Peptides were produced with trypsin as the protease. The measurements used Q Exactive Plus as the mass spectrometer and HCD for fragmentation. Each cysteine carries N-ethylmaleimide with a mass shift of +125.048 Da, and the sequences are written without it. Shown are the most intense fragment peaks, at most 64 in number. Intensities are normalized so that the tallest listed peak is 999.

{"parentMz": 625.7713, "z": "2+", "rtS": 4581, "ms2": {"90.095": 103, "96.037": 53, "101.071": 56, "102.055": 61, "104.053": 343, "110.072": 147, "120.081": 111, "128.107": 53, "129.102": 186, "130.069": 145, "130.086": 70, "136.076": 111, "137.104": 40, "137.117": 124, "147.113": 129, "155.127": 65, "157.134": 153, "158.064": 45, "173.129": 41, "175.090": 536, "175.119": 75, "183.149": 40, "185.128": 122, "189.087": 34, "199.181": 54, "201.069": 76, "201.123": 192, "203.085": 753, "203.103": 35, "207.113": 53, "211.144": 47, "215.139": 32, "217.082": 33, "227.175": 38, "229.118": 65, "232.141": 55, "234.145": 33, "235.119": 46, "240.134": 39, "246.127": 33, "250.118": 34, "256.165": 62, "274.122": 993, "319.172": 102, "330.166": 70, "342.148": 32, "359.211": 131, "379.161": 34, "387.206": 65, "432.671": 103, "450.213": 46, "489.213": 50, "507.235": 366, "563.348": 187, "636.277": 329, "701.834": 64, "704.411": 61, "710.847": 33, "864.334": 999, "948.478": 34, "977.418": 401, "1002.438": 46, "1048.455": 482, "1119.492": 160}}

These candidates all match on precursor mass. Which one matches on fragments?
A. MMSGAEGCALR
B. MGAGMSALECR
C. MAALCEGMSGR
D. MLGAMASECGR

The peptide is MAALCEGMSGR (C). Looking at matched b and y ions, we get 2 for A, 2 for B, 15 for C and 3 for D.

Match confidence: confident
Ions assigned: 102.055 = immonium E | 104.053 = immonium M | 157.134 = int. AL-CO | 175.090 = a2+ | 175.119 = y1+ | 185.128 = int. AL | 203.085 = b2+ | 232.141 = y2+ | 246.127 = a3+ | 256.165 = int. AAL | 274.122 = b3+ | 319.172 = y3+ | 342.148 = int. LC | 359.211 = a4+ | 387.206 = b4+ | 432.671 = y7++ | 450.213 = y4+ | 489.213 = y8++ | 507.235 = y5+ | 636.277 = y6+ | 864.334 = y7+ | 977.418 = y8+ | 1048.455 = y9+ | 1119.492 = y10+